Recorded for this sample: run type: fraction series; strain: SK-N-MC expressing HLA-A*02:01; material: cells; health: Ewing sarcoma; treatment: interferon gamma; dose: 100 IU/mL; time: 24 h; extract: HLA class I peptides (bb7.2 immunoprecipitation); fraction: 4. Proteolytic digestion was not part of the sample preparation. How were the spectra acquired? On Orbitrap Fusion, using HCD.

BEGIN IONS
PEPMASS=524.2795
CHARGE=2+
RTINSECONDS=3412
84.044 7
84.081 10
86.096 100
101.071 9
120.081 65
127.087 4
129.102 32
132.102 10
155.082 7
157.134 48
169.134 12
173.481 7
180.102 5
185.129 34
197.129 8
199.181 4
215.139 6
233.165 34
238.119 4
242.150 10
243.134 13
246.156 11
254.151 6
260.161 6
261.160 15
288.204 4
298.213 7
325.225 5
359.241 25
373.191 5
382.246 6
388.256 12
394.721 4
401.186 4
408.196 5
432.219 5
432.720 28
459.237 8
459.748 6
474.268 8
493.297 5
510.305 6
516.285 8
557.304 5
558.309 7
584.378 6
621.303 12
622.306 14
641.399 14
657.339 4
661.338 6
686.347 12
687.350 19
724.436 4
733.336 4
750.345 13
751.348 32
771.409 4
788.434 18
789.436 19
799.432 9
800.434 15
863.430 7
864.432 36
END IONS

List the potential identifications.
1. ALLEM[Oxidation]DARL	0.99

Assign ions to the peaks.
86.096: imm(L/I), 157.134: a2, 185.129: b2, 359.241: y3, 750.345: y6, 686.347: y6-CH4SO, 621.303: y5, 132.102: y1, 799.432: y7-CH4SO, 474.268: y4, 84.044: imm(E-H2O), 863.430: y7, 298.213: b3, 557.304: y5-CH4SO, 432.219: y7(2+), 288.204: y2
Apparently also in the isolation window: FLM[Oxidation]GPVKQL [z=2] - 260.161: y2, 261.160: b2, 388.256: y3, 408.196: b3, 584.378: y5, 641.399: y6, 661.338: b6, 788.434: y7, 789.436: b7